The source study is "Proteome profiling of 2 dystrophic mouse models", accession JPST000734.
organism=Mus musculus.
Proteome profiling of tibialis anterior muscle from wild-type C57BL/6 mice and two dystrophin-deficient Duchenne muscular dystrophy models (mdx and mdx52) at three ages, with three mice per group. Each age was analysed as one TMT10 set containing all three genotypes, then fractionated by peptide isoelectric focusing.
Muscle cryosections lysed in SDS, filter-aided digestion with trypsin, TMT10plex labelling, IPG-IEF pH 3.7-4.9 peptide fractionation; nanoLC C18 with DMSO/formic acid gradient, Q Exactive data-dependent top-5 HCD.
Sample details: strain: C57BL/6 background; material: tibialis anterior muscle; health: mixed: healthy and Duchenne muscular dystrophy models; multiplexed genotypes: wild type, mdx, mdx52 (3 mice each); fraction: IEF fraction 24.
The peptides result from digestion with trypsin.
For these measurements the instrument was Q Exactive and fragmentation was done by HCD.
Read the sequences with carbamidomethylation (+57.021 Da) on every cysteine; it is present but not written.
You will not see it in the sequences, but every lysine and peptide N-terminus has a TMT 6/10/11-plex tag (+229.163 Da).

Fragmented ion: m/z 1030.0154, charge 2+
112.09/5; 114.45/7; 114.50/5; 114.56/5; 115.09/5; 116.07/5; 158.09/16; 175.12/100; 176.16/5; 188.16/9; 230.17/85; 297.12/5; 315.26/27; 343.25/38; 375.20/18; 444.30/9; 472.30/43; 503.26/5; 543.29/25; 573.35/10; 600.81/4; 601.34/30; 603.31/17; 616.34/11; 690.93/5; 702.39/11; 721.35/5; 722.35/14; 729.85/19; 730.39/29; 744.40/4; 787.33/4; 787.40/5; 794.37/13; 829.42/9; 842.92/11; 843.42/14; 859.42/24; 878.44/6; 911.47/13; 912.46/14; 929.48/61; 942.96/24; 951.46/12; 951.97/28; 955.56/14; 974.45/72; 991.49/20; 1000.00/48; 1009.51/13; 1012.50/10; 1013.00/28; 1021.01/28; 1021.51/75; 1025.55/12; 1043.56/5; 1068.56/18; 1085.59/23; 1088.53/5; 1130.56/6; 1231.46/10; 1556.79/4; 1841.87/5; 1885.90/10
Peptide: LEEEEDRGQQLQAER
Probability correct: 0.99
Close rivals: nothing close
Mods: only the fixed ones; Molecular formula: C81[13C]4H140N25[15N]O33; Monoisotopic mass: 2058.0181 Da; Mass error: -0.9 ppm; Share of listed intensity explained: 75%; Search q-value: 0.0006; Source protein: Myosin-11 (Myh11, Q69ZX3); Residues: 943-957; Protein's organism: Mus musculus; Order not shown by the fragments: G8-Q9
Fragment ions:
112.09/5 R-NH3 immonium; 114.45/7 unknown; 114.50/5 unknown; 114.56/5 unknown; 115.09/5 unknown; 116.07/5 unknown; 158.09/16 y1-NH3; 175.12/100 y1; 176.16/5 unknown; 188.16/9 unknown; 230.17/85 cleaved tag; 297.12/5 unknown; 315.26/27 a1; 343.25/38 b1; 375.20/18 y3; 444.30/9 a2; 472.30/43 b2; 503.26/5 y4; 543.29/25 y9 2+; 573.35/10 a3; 600.81/4 y10 2+; 601.34/30 b3; 603.31/17 unknown; 616.34/11 y5; 690.93/5 unknown; 702.39/11 a4; 721.35/5 unknown; 722.35/14 b10 2+; 729.85/19 y12 2+; 730.39/29 b4; 744.40/4 y6; 787.33/4 unknown; 787.40/5 unknown; 794.37/13 y13 2+; 829.42/9 unknown; 842.92/11 b12 2+; 843.42/14 b12 2+ iso1; 859.42/24 b5; 878.44/6 b13 2+; 911.47/13 y8-H2O; 912.46/14 y8-NH3; 929.48/61 y8; 942.96/24 b14 2+; 951.46/12 unknown; 951.97/28 unknown; 955.56/14 unknown; 974.45/72 b6; 991.49/20 unknown; 1000.00/48 unknown; 1009.51/13 unknown; 1012.50/10 unknown; 1013.00/28 unknown; 1021.01/28 precursor-H2O 2+; 1021.51/75 precursor-NH3 2+; 1025.55/12 unknown; 1043.56/5 unknown; 1068.56/18 y9-NH3; 1085.59/23 y9; 1088.53/5 unknown; 1130.56/6 b7; 1231.46/10 unknown; 1556.79/4 b11; 1841.87/5 unknown; 1885.90/10 unknown